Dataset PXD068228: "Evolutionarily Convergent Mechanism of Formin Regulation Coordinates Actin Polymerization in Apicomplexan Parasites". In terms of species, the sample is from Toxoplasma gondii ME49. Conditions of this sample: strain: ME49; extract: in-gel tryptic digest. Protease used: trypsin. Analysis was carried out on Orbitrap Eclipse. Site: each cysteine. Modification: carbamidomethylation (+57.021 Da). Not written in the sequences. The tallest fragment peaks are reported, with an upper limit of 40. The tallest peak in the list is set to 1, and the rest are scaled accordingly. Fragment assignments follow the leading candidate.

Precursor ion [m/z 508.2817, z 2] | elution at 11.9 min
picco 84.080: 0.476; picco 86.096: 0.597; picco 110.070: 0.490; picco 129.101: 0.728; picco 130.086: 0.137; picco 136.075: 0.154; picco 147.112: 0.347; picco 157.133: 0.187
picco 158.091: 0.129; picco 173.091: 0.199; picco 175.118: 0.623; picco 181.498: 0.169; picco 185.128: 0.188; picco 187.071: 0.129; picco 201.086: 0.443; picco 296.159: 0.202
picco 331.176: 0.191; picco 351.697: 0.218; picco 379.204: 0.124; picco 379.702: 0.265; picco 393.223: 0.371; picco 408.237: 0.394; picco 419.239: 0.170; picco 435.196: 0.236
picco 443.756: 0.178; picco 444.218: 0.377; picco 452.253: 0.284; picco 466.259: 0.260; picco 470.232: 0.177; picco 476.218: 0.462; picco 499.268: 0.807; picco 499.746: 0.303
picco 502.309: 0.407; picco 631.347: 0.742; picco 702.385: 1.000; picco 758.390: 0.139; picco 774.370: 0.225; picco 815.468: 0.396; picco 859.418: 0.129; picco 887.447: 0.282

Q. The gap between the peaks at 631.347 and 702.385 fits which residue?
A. Taking the difference yields 71.038, in agreement with alanine (A), residue mass 71.037.

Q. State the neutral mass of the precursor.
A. First m/z − 1.00728, then × 2: 1014.549 Da.

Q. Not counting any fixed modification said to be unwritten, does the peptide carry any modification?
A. No.

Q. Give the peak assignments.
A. Imm-K-17 (84.080); Imm-L/I (86.096); internal AL-28 (157.133); y_1-17 (158.091); a_2 (173.091); y_1 (175.118); internal AL (185.128); b_2 (201.086); b_3-18 (296.159); y_6^2 (351.697); y_7^2 (408.237); y_8^2 (443.756); p-18^2 (499.268); y_4 (502.309); y_5 (631.347); y_6 (702.385); y_7 (815.468)

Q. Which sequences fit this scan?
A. EALAEAQKR [very strong, 99%]

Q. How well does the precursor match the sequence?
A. m/z calculated: 508.2802. Resulting error: +3.0 ppm.

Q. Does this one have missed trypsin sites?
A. The enzyme failed to cut after K8, giving a count of 1.

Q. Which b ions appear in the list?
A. b2.

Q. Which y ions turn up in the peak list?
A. y1, y4, y5, y6, y7 and y8.